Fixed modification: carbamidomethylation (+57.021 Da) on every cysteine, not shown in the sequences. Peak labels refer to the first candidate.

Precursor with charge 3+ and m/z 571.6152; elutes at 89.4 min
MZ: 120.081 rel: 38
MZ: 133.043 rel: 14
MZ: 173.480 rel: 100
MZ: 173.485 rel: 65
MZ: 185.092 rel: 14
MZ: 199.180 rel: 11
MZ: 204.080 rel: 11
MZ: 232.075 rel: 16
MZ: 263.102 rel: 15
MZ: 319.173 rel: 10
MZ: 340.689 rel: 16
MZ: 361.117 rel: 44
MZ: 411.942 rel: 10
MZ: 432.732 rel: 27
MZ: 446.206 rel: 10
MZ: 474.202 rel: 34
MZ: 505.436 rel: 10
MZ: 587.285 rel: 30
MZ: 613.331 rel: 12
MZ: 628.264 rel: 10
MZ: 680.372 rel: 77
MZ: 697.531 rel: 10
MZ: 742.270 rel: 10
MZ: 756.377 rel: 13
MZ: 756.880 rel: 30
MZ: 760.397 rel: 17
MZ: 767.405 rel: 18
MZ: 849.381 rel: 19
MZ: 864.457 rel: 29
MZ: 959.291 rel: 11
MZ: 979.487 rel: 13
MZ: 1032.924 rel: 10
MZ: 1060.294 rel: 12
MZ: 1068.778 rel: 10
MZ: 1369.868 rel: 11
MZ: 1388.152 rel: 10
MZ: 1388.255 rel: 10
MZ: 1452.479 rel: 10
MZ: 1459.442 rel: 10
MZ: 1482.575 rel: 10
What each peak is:
680.37 → y6
340.69 → y6(2+)
767.41 → y7
864.46 → y8
432.73 → y8(2+)
979.49 → y9
232.08 → b2
361.12 → b3
474.20 → b4
587.29 → b5
849.38 → b7
133.04 → a1
204.08 → a2
446.21 → a4
185.09 → PS internal
263.10 → FD internal
120.08 → imm. F
Best candidate: CAELLFDPSPLGHEK
Posterior probability: 99%
Could also be: -
Modifications: only the fixed ones; Elemental formula: C76H117N19O24S; Theoretical neutral mass: 1711.8240 Da; Precursor error: -0.1 ppm; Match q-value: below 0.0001; Protein: Actin-related protein (ACT2, O24426); Observed mass: 1711.824 Da; Order taken from the database: C1-A2, P10-K15

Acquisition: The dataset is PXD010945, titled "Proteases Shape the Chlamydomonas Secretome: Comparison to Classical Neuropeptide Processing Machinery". Derived from Chlamydomonas reinhardtii. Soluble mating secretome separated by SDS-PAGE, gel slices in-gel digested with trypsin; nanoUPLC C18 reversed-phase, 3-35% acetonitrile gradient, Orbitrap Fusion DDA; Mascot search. Protease: trypsin. Instrument used: Orbitrap Fusion. Fragmentation used: HCD.